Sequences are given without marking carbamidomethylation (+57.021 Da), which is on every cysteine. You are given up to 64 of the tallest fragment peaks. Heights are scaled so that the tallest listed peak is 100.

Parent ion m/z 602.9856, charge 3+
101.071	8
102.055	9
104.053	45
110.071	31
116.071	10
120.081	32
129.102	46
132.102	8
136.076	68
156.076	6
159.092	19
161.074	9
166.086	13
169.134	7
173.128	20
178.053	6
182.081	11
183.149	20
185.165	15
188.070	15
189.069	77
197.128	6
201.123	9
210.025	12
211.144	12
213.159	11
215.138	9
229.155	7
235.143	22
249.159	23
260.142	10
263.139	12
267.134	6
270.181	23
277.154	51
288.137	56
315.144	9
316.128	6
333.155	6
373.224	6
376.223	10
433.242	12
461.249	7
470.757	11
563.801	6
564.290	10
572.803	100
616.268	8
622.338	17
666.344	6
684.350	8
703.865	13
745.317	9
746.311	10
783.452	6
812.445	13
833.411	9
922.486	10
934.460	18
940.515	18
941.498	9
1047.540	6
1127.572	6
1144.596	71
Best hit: MGVIYVPLTDKEKQW
Confidence: 0.99
Mods: none
Elemental formula: C84H131N19O23S
Cleavages seen: 10 of 14
Species: Homo sapiens
Order taken from the database: M1-G2, D10-E12, Q14-W15
Assignments:
101.071	8 immonium Q
102.055	9 immonium E
104.053	45 immonium M
110.071	31 none
116.071	10 none
120.081	32 none
129.102	46 none
132.102	8 none
136.076	68 immonium Y
156.076	6 none
159.092	19 immonium W
161.074	9 a2
166.086	13 none
169.134	7 int(VP-CO)
173.128	20 none
178.053	6 none
182.081	11 none
183.149	20 int(PL-CO)
185.165	15 int(VI-CO)
188.070	15 none
189.069	77 b2
197.128	6 int(VP)
201.123	9 none
210.025	12 none
211.144	12 int(PL)
213.159	11 int(VI)
215.138	9 int(LT)
229.155	7 none
235.143	22 int(YV-CO)
249.159	23 int(IY-CO)
260.142	10 a3
263.139	12 int(YV)
267.134	6 none
270.181	23 int(GVI)
277.154	51 int(IY)
288.137	56 b3
315.144	9 y2-H2O
316.128	6 y2-NH3
333.155	6 y2
373.224	6 none
376.223	10 int(VIY)
433.242	12 int(GVIY)
461.249	7 y3
470.757	11 none
563.801	6 y9-H2O^2
564.290	10 none
572.803	100 y9^2
616.268	8 none
622.338	17 y10^2
666.344	6 none
684.350	8 int(PLTDKE)
703.865	13 y11^2
745.317	9 none
746.311	10 none
783.452	6 none
812.445	13 none
833.411	9 y6
922.486	10 none
934.460	18 y7
940.515	18 none
941.498	9 none
1047.540	6 y8
1127.572	6 y9-NH3
1144.596	71 y9

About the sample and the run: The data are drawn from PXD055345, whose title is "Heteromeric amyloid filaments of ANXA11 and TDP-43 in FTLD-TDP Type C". Organism: Homo sapiens. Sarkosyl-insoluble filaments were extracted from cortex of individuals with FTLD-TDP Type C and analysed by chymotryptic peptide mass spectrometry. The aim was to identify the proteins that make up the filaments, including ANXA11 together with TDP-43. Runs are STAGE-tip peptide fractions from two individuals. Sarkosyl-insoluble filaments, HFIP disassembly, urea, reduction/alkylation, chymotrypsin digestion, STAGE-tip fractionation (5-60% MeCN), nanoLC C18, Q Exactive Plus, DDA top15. Conditions of this sample: material: prefrontal cortex, sarkosyl-insoluble filament extract; clinical group: FTLD-TDP type C; extract: sarkosyl-insoluble, chymotrypsin digest; fraction: 1. Enzyme used for proteolysis: chymotrypsin. Run on Q Exactive Plus, fragmented with HCD.